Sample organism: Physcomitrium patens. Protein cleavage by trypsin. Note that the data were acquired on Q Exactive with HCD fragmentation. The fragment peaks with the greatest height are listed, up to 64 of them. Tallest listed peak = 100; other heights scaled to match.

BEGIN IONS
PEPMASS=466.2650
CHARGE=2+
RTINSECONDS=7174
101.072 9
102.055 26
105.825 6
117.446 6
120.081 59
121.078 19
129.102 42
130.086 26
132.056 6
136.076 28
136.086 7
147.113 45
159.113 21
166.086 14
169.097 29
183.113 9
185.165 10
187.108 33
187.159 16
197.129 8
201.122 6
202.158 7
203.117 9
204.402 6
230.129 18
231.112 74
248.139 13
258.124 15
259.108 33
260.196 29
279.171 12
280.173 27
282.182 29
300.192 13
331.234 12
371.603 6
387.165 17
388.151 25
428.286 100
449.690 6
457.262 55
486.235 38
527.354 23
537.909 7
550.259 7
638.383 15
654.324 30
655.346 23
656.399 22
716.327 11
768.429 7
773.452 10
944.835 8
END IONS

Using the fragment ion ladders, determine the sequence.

Precursor record: m/z 466.2650 | charge 2+ | neutral mass 930.515 Da.

For the y series, read from the C-terminus and start from water plus a proton (19.018):
y1 147.113: +128.095 = K
y2 260.196: +113.083 = L/I
y3 331.234: +71.038 = A
y4 428.286: +97.052 = P
y5 527.354: +99.068 = V
y6 656.399: +129.045 = E
Beyond the last y ion, up to the whole peptide (MH+): 275.12 = a mass that would fit F + Q, or K + M(+15.99)

Partial sequence: <gap 275.12>EVPALK. Any L could be I.

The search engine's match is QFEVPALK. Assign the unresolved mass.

QF weighs 275.127, for the gap of 275.12.
Its calculated mass is 930.517 Da, and the precursor gives 930.515.

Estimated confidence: secure, 99%
What each peak is: 147.113 y1 | 260.196 y2 | 331.234 y3 | 428.286 y4 | 527.354 y5 | 656.399 y6 | 129.102 y1-H2O | 130.086 y1-NH3 | 638.383 y6-H2O | 258.124 b2-H2O | 259.108 b2-NH3 | 387.165 b3-H2O | 388.151 b3-NH3 | 486.235 b4-H2O | 654.324 b6-H2O | 101.072 a1 | 248.139 a2 | 457.262 precursor-H2O(2+) | 169.097 int. PA | 197.129 int. VP | 282.182 int. PAL | 102.055 imm. E | 120.081 imm. F